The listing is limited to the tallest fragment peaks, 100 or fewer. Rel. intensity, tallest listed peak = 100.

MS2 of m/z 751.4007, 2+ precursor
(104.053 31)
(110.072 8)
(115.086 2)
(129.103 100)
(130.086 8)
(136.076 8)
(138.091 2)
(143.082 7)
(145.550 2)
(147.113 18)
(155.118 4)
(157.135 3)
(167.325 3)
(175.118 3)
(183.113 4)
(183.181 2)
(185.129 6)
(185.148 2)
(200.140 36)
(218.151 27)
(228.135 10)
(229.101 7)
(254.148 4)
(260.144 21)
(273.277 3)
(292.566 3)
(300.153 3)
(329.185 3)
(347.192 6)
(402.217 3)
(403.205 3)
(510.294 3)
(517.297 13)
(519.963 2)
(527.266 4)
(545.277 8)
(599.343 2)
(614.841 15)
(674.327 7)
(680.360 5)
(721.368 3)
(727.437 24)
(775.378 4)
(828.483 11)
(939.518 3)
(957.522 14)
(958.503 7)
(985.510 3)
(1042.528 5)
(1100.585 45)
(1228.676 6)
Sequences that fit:
  AAMKE[Methyl]ETPLGLEAK (fairly high)
PTMs: methylation on E5; Theoretical neutral mass: 1500.7858 Da; Precursor error: +0.7 ppm; Explained intensity: 83%; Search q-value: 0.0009; Source protein: Adenylate kinase (adk, P16304); Residues: 37-50; Protein's organism: Bacillus subtilis; Measured neutral mass: 1500.787 Da; Stretches of unproven order: P8-L9
Peak labels: 104.053 imm. M; 115.086 a2; 129.103 y1-H2O; 130.086 y1-NH3; 143.082 b2; 147.113 y1; 200.140 y2-H2O; 218.151 y2; 260.144 internal MK; 300.153 internal GLE; 329.185 y3-H2O; 347.192 y3; 402.217 b4; 510.294 internal PLGLE; 517.297 y5; 527.266 b5-H2O; 545.277 b5; 614.841 y11^2; 674.327 b6; 680.360 y12^2; 727.437 y7; 775.378 b7; 828.483 y8; 939.518 y9-H2O; 957.522 y9; 985.510 b9; 1042.528 b10; 1100.585 y10; 1228.676 y11

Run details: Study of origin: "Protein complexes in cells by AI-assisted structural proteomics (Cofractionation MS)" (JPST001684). The sample material stems from Bacillus subtilis subsp. subtilis str. 168. Experimental condition: strain: 168. Peptides were generated by digestion with trypsin. The mass spectrometer was Q Exactive.